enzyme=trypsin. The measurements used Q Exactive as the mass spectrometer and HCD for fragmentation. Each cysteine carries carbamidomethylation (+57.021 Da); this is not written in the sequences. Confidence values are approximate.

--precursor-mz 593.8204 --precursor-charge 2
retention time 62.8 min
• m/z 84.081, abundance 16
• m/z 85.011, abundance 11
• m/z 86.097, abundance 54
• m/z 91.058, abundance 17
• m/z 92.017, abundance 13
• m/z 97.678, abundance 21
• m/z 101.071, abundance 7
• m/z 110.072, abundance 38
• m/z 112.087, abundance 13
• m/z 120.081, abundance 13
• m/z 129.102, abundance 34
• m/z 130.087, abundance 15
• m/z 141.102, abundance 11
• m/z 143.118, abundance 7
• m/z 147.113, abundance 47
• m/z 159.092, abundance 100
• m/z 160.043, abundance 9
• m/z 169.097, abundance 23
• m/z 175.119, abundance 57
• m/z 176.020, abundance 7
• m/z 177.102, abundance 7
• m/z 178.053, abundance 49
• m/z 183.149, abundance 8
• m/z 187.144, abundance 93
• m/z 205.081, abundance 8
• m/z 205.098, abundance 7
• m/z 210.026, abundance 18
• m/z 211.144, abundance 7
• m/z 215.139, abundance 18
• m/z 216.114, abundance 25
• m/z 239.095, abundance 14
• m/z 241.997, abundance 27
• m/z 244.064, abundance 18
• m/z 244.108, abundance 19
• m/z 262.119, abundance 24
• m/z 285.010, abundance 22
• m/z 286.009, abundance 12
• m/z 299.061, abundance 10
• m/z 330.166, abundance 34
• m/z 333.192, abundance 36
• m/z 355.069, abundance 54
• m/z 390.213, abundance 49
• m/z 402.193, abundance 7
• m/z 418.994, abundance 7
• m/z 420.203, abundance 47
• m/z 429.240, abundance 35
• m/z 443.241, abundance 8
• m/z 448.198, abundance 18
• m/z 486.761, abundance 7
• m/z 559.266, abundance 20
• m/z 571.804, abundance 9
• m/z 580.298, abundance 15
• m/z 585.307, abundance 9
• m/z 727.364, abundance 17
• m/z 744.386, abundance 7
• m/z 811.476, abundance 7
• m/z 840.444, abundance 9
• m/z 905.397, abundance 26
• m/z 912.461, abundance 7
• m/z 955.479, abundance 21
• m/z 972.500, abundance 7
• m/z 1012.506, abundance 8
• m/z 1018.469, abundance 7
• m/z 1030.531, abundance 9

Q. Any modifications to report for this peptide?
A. None.

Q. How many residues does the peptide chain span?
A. Length: 9 residues.

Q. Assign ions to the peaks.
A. 175.119 [y1 +R], 744.386 [y5], 429.240 [y6 2+ +I], 972.500 [y7 +D], 486.761 [y7 2+], 215.139 [b2 +TI], 330.166 [b3 +D], 1012.506 [b8], 443.241 [y3-NH3], 580.298 [y4-NH3], 840.444 [y6-NH3], 955.479 [y7-NH3], 187.144 [a2], 585.307 [parent-NH3 2+], 86.097 [Imm-L/I], 110.072 [Imm-H], 112.087 [Imm-R-NH3], 120.081 [Imm-F]

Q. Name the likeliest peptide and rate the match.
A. TIDIFHRER (99%)

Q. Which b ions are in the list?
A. b2, b3 and b8.

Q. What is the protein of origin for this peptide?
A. Uncharacterized protein (LtaPh_0700700, A0A640K9E5, Leishmania tarentolae), residues 206 to 214.

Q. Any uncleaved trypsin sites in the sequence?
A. Missed sites: 1, after R7.

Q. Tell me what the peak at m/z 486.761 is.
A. Peak at m/z 486.761, assigned y7 2+: the last 7 residues (DIFHRER), charge 2+.